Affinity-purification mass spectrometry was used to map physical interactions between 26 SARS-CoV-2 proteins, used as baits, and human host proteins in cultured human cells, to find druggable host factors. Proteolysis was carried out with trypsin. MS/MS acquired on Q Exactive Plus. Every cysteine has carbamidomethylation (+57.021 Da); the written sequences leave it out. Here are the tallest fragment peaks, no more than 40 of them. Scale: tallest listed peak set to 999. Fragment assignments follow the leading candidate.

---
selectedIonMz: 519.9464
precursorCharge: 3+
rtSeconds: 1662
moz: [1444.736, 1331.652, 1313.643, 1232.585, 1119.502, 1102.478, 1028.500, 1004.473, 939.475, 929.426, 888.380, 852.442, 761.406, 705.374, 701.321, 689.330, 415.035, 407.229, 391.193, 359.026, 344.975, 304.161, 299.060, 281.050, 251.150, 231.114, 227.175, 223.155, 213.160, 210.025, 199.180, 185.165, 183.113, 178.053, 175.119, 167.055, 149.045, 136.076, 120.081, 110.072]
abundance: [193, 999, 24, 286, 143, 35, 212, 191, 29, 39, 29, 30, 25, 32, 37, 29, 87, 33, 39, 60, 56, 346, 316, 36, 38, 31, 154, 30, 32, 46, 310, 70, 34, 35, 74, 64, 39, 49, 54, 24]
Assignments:
* 175.119 = y1
* 304.161 = y2
* 689.330 = y5
* 1004.473 = y8
* 1119.502 = y9
* 1232.585 = y10
* 1331.652 = y11
* 1444.736 = y12
* 227.175 = b2
* 888.380 = y7-17
* 1102.478 = y9-17
* 1313.643 = y11-18
* 199.180 = a2
* 185.165 = int IV-28
* 213.160 = int IV
Proposed peptide: IIVIDVSENRDER [high]
Modifications: none | Molecular formula: C65H112N20O24 | Calculated mass: 1556.8158 Da | Bond coverage: 8 of 12 | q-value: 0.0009